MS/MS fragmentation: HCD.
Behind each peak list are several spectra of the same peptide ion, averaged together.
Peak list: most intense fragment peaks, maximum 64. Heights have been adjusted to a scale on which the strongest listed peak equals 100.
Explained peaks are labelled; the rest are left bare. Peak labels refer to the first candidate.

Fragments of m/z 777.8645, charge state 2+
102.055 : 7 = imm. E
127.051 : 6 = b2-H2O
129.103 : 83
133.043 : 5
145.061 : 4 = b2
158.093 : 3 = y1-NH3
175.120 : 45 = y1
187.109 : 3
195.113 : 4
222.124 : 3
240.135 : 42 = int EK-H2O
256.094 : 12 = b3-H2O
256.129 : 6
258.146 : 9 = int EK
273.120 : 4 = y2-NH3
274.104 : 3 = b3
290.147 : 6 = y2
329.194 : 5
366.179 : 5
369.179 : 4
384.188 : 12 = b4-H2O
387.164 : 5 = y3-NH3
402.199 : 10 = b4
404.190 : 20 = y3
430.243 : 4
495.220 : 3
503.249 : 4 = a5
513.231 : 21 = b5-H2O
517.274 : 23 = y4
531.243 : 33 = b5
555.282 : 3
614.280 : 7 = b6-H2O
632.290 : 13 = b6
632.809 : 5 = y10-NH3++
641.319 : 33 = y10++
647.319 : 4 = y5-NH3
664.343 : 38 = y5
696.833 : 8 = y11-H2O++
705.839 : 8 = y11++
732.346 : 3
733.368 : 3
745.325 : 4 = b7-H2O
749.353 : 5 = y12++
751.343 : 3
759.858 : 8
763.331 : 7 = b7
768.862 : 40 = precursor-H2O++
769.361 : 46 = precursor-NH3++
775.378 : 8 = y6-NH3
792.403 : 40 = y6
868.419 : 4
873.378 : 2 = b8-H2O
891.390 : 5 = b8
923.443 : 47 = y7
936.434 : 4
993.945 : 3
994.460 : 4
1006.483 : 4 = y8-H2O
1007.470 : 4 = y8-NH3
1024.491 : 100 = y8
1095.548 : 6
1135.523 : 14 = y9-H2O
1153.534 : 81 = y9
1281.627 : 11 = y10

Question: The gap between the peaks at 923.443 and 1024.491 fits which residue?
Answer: Difference 101.048, in line with threonine (T) (residue mass 101.048).

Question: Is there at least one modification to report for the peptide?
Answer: No, none.

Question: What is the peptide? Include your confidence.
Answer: {"GSEKETMQFLNDR": "confident, 99%"}